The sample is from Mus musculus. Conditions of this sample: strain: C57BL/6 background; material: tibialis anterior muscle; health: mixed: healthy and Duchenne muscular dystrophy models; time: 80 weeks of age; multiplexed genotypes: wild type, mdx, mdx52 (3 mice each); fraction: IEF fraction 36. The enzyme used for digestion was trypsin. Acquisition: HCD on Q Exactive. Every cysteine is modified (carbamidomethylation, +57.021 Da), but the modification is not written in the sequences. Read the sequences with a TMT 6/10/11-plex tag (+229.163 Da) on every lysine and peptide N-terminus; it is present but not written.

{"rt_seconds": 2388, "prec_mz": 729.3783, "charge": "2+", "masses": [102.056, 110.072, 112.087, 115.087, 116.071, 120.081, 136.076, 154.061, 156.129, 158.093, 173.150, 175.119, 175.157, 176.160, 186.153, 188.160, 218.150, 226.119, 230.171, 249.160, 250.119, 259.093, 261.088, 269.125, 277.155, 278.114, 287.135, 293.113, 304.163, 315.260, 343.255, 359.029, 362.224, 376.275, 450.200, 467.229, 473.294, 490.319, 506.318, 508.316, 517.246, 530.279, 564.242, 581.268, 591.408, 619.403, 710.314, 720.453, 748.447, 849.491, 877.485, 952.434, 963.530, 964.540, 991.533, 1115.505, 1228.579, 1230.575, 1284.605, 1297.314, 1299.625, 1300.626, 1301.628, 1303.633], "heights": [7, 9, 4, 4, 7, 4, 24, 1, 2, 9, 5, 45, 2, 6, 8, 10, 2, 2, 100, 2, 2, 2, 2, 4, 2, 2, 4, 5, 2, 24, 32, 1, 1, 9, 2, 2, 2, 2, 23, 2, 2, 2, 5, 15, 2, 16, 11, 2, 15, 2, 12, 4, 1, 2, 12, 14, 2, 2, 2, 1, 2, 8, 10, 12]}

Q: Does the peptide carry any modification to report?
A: None to report.

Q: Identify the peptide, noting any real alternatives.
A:
1) IYLEENYER (99%)

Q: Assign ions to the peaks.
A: cleaved tag at 230.171, y1 at 175.119, b1 at 343.255, a1 at 315.260, Y immonium at 136.076, b2 at 506.318, b3 at 619.403, b4 at 748.447, y4 at 581.268, y8 at 1115.505, b5 at 877.485, b6 at 991.533, y5 at 710.314, y1-NH3 at 158.093, E immonium at 102.056, internal YE at 293.113, y4-NH3 at 564.242, y7 at 952.434, R-NH3 immonium at 112.087, y2-NH3 at 287.135, internal YL-CO at 249.160, internal YL at 277.155, internal NY at 278.114, y2 at 304.163, y3-NH3 at 450.200, internal NY-CO at 250.119, a3 at 591.408, internal EE at 259.093, a4 at 720.453, a5 at 849.491, y3 at 467.229